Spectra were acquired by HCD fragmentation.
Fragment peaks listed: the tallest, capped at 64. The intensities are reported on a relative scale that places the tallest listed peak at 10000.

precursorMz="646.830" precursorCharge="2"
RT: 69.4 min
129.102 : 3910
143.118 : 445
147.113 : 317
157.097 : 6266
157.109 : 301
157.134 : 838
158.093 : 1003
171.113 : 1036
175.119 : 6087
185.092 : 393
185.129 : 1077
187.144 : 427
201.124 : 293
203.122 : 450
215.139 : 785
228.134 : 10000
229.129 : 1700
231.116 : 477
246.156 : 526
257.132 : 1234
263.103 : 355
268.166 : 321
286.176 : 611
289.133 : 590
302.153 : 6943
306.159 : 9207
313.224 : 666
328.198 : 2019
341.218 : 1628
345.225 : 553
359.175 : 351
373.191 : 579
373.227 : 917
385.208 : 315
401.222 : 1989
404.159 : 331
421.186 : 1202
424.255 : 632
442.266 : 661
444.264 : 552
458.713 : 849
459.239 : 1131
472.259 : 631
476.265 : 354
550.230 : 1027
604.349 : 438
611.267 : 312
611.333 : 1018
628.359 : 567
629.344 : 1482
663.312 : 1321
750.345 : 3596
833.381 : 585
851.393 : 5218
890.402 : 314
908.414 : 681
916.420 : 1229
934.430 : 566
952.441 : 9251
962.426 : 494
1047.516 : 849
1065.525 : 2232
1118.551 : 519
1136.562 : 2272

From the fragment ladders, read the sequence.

A precursor at m/z 646.830 with charge 2+ means a neutral mass of 1291.645 Da.

y series, read from the C-terminus, beginning at water plus a proton (19.018):
y1 175.119: +156.101 = R
y2 306.159: +131.040 = M
y3 421.186: +115.027 = D
y4 550.230: +129.044 = E
y5 663.312: +113.082 = L/I
y6 750.345: +87.033 = S
y7 851.393: +101.048 = T
y8 952.441: +101.048 = T
y9 1065.525: +113.084 = L/I
y10 1136.562: +71.037 = A
MH+ exceeds the last y ion by 156.09, corresponding to a gap that fits R, or G + V (order open)

Stepping through the b ions from the N-terminus, beginning from a proton (1.007):
b ion 157.097: +156.090 = a gap that fits R, or G + V (order open)
b ion 228.134: +71.037 = A
b ion 341.218: +113.084 = L/I
b ion 442.266: +101.048 = T
b ion 1118.551: +676.285 = an unread stretch
MH+ minus water minus the last b ion: 156.09 = R

What the steps support is [156.090 Da]ALTTSLEDMR; they leave the rest open. I and L are not distinguished.

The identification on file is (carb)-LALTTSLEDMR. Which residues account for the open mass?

156.090 Da is (carb)-L, whose residues add up to 156.090.
Total: 1291.644 Da calculated, 1291.645 Da from the precursor.

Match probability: 99%
Peaks accounted for: y1 at 175.119, y2 at 306.159, y3 at 421.186, y4 at 550.230, y5 at 663.312, y6 at 750.345, y7 at 851.393, y8 at 952.441, y9 at 1065.525, y10 at 1136.562, b1 at 157.097, b2 at 228.134, b3 at 341.218, b4 at 442.266, b10 at 1118.551, y1-H2O at 157.109, y1-NH3 at 158.093, y2-NH3 at 289.133, y3-NH3 at 404.159, y7-H2O at 833.381, y8-H2O at 934.430, y9-H2O at 1047.516, b4-H2O at 424.255, a1 at 129.102, a3 at 313.224, internal AL-CO at 157.134, internal AL at 185.129, internal LT-CO at 187.144, internal SL at 201.124, internal LT at 215.139, internal ALT-H2O at 268.166, internal ALT at 286.176